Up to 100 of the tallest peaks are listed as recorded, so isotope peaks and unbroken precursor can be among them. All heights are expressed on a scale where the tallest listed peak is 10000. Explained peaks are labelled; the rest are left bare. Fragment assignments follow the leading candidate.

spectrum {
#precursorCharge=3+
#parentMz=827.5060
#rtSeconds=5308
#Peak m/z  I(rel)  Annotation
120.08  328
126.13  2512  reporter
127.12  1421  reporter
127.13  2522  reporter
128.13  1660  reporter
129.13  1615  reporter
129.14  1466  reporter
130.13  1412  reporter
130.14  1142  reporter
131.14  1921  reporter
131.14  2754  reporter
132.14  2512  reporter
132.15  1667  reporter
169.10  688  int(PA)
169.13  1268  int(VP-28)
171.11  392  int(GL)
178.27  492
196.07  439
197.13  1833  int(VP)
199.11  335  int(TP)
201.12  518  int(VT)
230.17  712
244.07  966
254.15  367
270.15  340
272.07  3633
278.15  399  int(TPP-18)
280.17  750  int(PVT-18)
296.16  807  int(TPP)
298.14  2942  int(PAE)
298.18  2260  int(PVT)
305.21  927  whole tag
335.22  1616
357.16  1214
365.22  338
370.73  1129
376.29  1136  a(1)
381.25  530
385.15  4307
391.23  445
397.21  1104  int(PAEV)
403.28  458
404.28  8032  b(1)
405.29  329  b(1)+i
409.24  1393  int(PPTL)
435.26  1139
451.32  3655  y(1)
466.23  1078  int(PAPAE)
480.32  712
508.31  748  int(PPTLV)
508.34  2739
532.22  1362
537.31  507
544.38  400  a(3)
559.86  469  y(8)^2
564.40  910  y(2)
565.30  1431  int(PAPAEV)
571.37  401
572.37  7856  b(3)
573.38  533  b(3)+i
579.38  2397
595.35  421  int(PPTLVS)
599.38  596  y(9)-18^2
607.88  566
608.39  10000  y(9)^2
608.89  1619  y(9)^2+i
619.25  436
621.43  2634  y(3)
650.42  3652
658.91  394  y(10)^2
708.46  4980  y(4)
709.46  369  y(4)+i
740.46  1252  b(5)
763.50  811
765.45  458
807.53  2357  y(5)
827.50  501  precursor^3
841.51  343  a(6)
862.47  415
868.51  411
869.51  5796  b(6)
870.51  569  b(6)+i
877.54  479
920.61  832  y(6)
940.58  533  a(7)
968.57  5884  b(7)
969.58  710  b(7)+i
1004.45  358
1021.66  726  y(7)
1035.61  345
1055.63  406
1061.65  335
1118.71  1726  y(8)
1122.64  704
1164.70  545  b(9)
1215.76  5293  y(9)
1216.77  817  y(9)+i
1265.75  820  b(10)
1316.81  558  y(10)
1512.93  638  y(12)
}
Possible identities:
* (+304.21)-VPAPAEVPVTPPTLVSGLK(+304.21) (confident, 99%)
Modified residues: a TMTpro tag on the N-terminus and a TMTpro tag on K19; Molecular formula: C103[13C]14H196N22[15N]4O31; Backbone bonds with an ion: 15 of 18; Organism: Mus musculus; Residues whose order the peaks leave open: P2-A3, P4-A5, P8-V9

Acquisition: Biological source: Mus musculus. Sample details: material: heart. The enzyme used for digestion was trypsin. The fragmentation method was HCD, and the measurements were made on Orbitrap Fusion Lumos.